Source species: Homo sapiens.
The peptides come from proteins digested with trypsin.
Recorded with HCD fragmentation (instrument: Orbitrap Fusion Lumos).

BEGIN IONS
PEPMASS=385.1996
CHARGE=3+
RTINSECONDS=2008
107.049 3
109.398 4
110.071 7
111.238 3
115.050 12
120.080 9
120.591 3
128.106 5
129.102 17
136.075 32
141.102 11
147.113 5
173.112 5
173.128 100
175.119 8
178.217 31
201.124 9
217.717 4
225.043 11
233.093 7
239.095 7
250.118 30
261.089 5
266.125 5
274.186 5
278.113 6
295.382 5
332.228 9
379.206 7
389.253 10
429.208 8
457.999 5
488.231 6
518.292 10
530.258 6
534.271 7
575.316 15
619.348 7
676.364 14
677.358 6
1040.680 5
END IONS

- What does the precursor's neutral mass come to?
  From (m/z − 1.00728) × 3 we get 1152.577 Da.

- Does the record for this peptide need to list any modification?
  Yes, this peptide carries a diglycine remnant of ubiquitin on K8.

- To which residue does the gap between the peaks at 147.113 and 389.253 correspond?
  The peaks are 242.140 apart, matching lysine (K) with a diglycine remnant of ubiquitin with residue mass 242.138.

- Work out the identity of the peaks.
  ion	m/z
y1 +K	147.113
y2 +K[+114.0429]	389.253
y3 +E	518.292
y4 +G	575.316
y5 +T	676.364
b2 +SL	201.124
y1-H2O	129.102
a2	173.128
NY-CO internal	250.118
NY internal	278.113
GEK[+114.0429] internal	429.208
TGEK[+114.0429] internal	530.258
Y immonium	136.075

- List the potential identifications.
  SLNYTGEK[+114.0429]K (99%)

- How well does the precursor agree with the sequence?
  Calculated m/z 385.1998 implies an error of -0.5 ppm.

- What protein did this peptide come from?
  Fanconi anemia group I protein (FANCI, Q9NVI1), residues 1222 to 1230.

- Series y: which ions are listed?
  y1, y2, y3, y4 and y5.

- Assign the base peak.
  Identity of m/z 173.128: a2 - the first 2 residues (SL), charge 1+, minus CO.